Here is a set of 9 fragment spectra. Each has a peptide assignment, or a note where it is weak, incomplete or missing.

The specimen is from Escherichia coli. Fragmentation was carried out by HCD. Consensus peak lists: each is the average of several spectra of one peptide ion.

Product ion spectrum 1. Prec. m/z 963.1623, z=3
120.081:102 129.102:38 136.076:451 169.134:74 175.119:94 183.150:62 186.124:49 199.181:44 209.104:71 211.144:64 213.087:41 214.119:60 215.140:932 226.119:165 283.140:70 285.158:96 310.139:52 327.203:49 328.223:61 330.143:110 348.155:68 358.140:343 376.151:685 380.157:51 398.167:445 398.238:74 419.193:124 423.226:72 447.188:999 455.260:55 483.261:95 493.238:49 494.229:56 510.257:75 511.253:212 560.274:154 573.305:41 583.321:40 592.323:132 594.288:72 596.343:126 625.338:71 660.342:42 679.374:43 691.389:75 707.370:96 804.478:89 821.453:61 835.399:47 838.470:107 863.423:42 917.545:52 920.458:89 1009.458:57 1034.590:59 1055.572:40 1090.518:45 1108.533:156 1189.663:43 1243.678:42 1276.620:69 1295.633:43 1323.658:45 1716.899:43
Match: Q[Gln->pyro-Glu]TYALPAPPDLSGGAGTSSVPVPQGDILPV (highly likely)
Formula: C130H203N31O43; Explained intensity: 66%; Bond coverage: 8 of 29
Peaks accounted for: [(136.076, "Y immonium"), (183.150, "int(LP-CO)"), (211.144, "int(LP)"), (213.087, "b2"), (215.140, "y2"), (226.119, "int(PQ)"), (283.140, "int(PQG)"), (310.139, "int(PPD)"), (328.223, "y3"), (348.155, "a3"), (358.140, "b3-H2O"), (376.151, "b3"), (398.167, "int(PQGD)"), (419.193, "a4"), (423.226, "int(PPDL)"), (447.188, "b4"), (510.257, "int(PPDLS)"), (511.253, "int(PQGDI)"), (560.274, "b5"), (594.288, "int(PVPQGD)"), (838.470, "y8"), (1034.590, "y10"), (1276.620, "b13-H2O")]

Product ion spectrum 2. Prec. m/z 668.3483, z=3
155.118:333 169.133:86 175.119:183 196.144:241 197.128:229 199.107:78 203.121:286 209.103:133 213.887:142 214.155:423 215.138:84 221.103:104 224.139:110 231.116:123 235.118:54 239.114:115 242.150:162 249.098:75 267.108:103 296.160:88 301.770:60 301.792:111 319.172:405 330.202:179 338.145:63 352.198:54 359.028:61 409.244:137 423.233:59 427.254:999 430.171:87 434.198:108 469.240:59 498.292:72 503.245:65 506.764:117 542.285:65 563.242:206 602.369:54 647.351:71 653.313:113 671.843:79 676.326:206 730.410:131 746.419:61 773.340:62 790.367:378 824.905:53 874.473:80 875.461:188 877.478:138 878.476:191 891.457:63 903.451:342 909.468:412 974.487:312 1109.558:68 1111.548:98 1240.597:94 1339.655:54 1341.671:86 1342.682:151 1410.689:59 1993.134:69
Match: QIITHAVEHALNIEDGSR (almost certain)
Formula: C85H139N27O29; Explained intensity: 41%; Bond coverage: 14 of 17; Protein match: Phage T7 exclusion protein (pifA, P96329); Protein's organism: Escherichia coli
Peaks accounted for: [(175.119, "y1"), (214.155, "a2"), (224.139, "b2-H2O"), (242.150, "b2"), (319.172, "y3"), (338.145, "int(EHA)"), (352.198, "int(ITH)"), (423.233, "int(ITHA)"), (434.198, "y4"), (506.764, "b9-NH3 2+"), (542.285, "b10-NH3 2+"), (563.242, "y5"), (647.351, "b6-NH3"), (676.326, "y6"), (746.419, "b7-NH3"), (773.340, "y7-NH3"), (790.367, "y7"), (824.905, "y15 2+"), (874.473, "b8-H2O"), (875.461, "b8-NH3"), (903.451, "y8"), (974.487, "y9"), (1111.548, "y10"), (1240.597, "y11"), (1339.655, "y12"), (1410.689, "y13")]

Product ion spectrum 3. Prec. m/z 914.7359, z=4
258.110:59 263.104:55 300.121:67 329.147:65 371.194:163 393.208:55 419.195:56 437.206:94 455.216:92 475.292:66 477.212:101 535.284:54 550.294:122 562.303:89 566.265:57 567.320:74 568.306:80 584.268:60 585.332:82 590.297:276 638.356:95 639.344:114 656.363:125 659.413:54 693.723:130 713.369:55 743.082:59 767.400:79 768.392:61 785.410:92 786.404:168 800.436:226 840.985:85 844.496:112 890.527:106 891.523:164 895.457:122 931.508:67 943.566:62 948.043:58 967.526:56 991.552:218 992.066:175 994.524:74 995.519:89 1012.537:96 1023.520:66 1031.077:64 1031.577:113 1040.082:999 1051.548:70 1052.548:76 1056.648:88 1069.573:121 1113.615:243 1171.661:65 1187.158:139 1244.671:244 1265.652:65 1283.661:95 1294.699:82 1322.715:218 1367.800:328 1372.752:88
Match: QLETLAEQVGVDFFPSDVGQKPVDIVNAALKEAK (almost certain)
Formula: C164H263N41O53; Explained intensity: 75%; Bond coverage: 21 of 33; Protein match: Signal recognition particle protein (ffh, P0AGD7); Protein's organism: Escherichia coli
Peaks accounted for: [(258.110, "int(EQ)"), (263.104, "int(DF)"), (300.121, "int(PSD)"), (329.147, "int(AEQ)"), (371.194, "b3"), (419.195, "int(GVDF)"), (455.216, "b4-NH3"), (475.292, "y4"), (567.320, "b5-H2O"), (568.306, "b5-NH3"), (584.268, "int(PSDVGQ)"), (585.332, "b5"), (638.356, "b6-H2O"), (639.344, "b6-NH3"), (656.363, "b6"), (659.413, "y6"), (693.723, "y20 3+"), (767.400, "b7-H2O"), (768.392, "b7-NH3"), (785.410, "b7"), (840.985, "y16 2+"), (844.496, "y8"), (890.527, "y17 2+"), (895.457, "b8-H2O"), (943.566, "y9"), (948.043, "y18 2+"), (991.552, "y19 2+"), (992.066, "y19 2+ M+1"), (994.524, "b9-H2O"), (995.519, "b9-NH3"), (1012.537, "b9"), (1031.077, "y20-H2O 2+"), (1031.577, "y20-NH3 2+"), (1040.082, "y20 2+"), (1051.548, "b10-H2O"), (1052.548, "b10-NH3"), (1056.648, "y10"), (1069.573, "b10"), (1113.615, "y21 2+"), (1171.661, "y11"), (1187.158, "y22 2+"), (1244.671, "y23 2+"), (1265.652, "b12-H2O"), (1283.661, "b12"), (1322.715, "y25 2+"), (1367.800, "y13")]

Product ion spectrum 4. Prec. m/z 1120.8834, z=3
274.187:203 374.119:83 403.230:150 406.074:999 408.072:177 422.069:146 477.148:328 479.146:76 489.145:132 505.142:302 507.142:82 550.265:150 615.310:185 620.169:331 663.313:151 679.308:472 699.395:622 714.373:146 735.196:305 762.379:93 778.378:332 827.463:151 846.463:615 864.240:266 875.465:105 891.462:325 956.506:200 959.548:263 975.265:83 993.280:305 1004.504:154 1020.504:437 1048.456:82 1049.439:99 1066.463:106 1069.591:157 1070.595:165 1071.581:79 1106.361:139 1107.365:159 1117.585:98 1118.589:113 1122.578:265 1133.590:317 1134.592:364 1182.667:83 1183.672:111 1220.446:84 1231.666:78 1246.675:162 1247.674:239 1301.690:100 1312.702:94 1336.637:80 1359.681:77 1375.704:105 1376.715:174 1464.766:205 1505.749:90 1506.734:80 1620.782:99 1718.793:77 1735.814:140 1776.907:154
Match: QQVSYC[Carbamidomethyl]AQTPTLFGDTVYDNLIFPWQIR (about even)
Peaks accounted for: [(699.395, "y5"), (846.463, "y6"), (959.548, "y7"), (1048.456, "b9-H2O"), (1049.439, "b9-NH3"), (1066.463, "b9"), (1464.766, "y11")]

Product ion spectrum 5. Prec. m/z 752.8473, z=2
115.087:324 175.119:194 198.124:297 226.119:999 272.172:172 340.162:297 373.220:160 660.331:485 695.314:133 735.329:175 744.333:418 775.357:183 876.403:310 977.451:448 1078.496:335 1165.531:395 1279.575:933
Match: PQNSTTTDTGETPR (almost certain)
Formula: C59H97N19O27; Explained intensity: 92%; Bond coverage: 10 of 13; Protein match: Colicin I receptor (cirA, P17315); Protein's organism: Escherichia coli
Peaks accounted for: [(175.119, "y1"), (198.124, "a2"), (226.119, "b2"), (272.172, "y2"), (340.162, "b3"), (373.220, "y3"), (660.331, "y6"), (695.314, "y13-H2O 2+"), (744.333, "precursor-NH3 2+"), (775.357, "y7"), (876.403, "y8"), (977.451, "y9"), (1078.496, "y10"), (1165.531, "y11"), (1279.575, "y12")]

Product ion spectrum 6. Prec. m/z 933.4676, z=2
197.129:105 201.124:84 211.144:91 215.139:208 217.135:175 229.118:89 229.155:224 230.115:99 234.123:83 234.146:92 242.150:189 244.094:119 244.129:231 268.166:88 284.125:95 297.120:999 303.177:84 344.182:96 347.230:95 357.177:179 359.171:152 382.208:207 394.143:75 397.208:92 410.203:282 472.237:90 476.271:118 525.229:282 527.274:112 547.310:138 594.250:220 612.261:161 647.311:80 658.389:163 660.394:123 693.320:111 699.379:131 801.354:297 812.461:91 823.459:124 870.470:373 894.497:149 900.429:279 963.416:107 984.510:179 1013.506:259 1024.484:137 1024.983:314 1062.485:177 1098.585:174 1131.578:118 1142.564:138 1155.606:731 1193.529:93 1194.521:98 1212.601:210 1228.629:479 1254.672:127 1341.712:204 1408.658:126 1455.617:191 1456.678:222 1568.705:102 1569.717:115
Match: Q[Gln->pyro-Glu]GQLDSVGGFAYLAELSK (almost certain)
Formula: C84H128N20O28; Explained intensity: 41%; Bond coverage: 13 of 17; Protein match: Replicative DNA helicase DnaB (dnaB, P0ACB0); Protein's organism: Escherichia coli
Peaks accounted for: [(234.146, "y2"), (244.129, "int(SVG)"), (297.120, "b3"), (347.230, "y3"), (357.177, "int(QLD)"), (382.208, "a4"), (410.203, "b4"), (476.271, "y4"), (525.229, "b5"), (547.310, "y5"), (594.250, "b6-H2O"), (612.261, "b6"), (660.394, "y6"), (693.320, "b7-H2O"), (823.459, "y7"), (894.497, "y8"), (1098.585, "y10"), (1155.606, "y11"), (1254.672, "y12"), (1341.712, "y13")]

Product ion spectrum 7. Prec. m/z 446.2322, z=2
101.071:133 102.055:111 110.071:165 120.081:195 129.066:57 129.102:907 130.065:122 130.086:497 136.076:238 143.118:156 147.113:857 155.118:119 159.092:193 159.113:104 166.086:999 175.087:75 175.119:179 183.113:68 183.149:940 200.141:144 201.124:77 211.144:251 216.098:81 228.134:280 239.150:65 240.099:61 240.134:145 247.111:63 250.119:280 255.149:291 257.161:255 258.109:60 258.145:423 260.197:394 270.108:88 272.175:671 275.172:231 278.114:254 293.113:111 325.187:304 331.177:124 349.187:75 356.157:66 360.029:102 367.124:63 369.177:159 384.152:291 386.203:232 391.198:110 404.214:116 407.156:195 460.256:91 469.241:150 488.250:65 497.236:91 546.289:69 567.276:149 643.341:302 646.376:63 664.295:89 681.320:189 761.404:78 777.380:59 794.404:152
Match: PLNYEQK (almost certain)
Formula: C40H62N10O13; Explained intensity: 48%; Bond coverage: 6 of 6; Protein match: Protein YdgA (ydgA, P77804); Protein's organism: Escherichia coli
Peaks accounted for: [(101.071, "Q immonium"), (102.055, "E immonium"), (129.102, "y1-H2O"), (130.086, "y1-NH3"), (136.076, "Y immonium"), (147.113, "y1"), (183.149, "a2"), (211.144, "b2"), (257.161, "y2-H2O"), (258.145, "y2-NH3"), (275.172, "y2"), (325.187, "b3"), (386.203, "y3-H2O"), (391.198, "int(LNY)"), (404.214, "y3"), (407.156, "int(NYE)"), (460.256, "a4"), (488.250, "b4"), (567.276, "y4"), (664.295, "y5-NH3"), (681.320, "y5"), (777.380, "y6-NH3"), (794.404, "y6")]

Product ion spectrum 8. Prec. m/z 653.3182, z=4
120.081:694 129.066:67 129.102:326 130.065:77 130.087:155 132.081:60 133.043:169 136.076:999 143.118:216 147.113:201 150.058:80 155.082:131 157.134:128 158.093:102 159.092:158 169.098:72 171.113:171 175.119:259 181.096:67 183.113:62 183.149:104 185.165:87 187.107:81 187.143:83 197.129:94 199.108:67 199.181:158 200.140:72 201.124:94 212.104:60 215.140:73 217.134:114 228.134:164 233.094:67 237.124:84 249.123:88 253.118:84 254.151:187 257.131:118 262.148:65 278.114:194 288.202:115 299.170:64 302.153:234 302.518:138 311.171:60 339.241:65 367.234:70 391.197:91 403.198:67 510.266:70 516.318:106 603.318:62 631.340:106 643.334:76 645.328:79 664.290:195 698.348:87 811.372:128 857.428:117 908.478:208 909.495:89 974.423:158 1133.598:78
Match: PTFGVTYTGNYEFPQPLHDALDK (highly likely)
Formula: C121H172N28O37; Explained intensity: 38%; Bond coverage: 7 of 22
Peaks accounted for: [(120.081, "F immonium"), (129.102, "y1-H2O"), (130.087, "y1-NH3"), (136.076, "Y immonium"), (147.113, "y1"), (171.113, "a2"), (181.096, "b2-H2O"), (199.108, "b2"), (403.198, "b4"), (510.266, "y9-NH3 2+"), (603.318, "b6"), (698.348, "y6"), (908.478, "y8"), (909.495, "y8 M+1"), (1133.598, "y10")]

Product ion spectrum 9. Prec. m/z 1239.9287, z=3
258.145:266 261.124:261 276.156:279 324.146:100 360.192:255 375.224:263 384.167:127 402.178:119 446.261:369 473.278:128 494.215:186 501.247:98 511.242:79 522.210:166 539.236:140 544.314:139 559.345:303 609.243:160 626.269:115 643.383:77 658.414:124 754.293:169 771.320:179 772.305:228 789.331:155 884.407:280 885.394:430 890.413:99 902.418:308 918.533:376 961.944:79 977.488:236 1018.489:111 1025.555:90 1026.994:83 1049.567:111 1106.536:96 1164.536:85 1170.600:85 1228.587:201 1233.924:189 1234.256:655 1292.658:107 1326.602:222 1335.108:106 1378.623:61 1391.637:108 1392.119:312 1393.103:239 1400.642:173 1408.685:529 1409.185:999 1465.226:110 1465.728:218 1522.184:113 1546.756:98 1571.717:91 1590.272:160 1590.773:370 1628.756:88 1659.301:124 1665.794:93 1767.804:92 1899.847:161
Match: QSWHSYIPYTDRIEYLGGC[Carbamidomethyl]VNEMPYVLAVEK (almost certain)
Formula: C169H249N41O50S2; Explained intensity: 85%; Bond coverage: 15 of 30; Protein match: NADH-quinone oxidoreductase subunit C/D (nuoC, P33599); Protein's organism: Escherichia coli
Peaks accounted for: [(258.145, "y2-H2O"), (261.124, "int(PY)"), (276.156, "y2"), (324.146, "int(WH)"), (360.192, "int(PYV)"), (375.224, "y3"), (384.167, "b3-H2O"), (402.178, "b3"), (446.261, "y4"), (473.278, "int(PYVL)"), (501.247, "int(HSYI)"), (511.242, "a4"), (522.210, "b4-NH3"), (539.236, "b4"), (544.314, "int(PYVLA)"), (559.345, "y5"), (609.243, "b5-NH3"), (626.269, "b5"), (643.383, "int(PYVLAV)"), (658.414, "y6"), (771.320, "b6-H2O"), (772.305, "b6-NH3"), (789.331, "b6"), (884.407, "b7-H2O"), (885.394, "b7-NH3"), (902.418, "b7"), (918.533, "y8"), (961.944, "b15-NH3 2+"), (1018.489, "b16-NH3 2+"), (1026.994, "b16 2+"), (1049.567, "y9"), (1170.600, "y20 2+"), (1233.924, "precursor-H2O 3+"), (1234.256, "precursor-NH3 3+"), (1292.658, "y11"), (1326.602, "b22-NH3 2+"), (1335.108, "b22 2+"), (1391.637, "b23-H2O 2+"), (1392.119, "b23-NH3 2+"), (1400.642, "b23 2+"), (1408.685, "y24 2+"), (1409.185, "y24 2+ M+1"), (1465.226, "y25 2+"), (1465.728, "y25 2+ M+1"), (1522.184, "b25-NH3 2+"), (1546.756, "y26 2+"), (1571.717, "b26-NH3 2+"), (1590.272, "y27 2+"), (1590.773, "y14-H2O"), (1665.794, "y15")]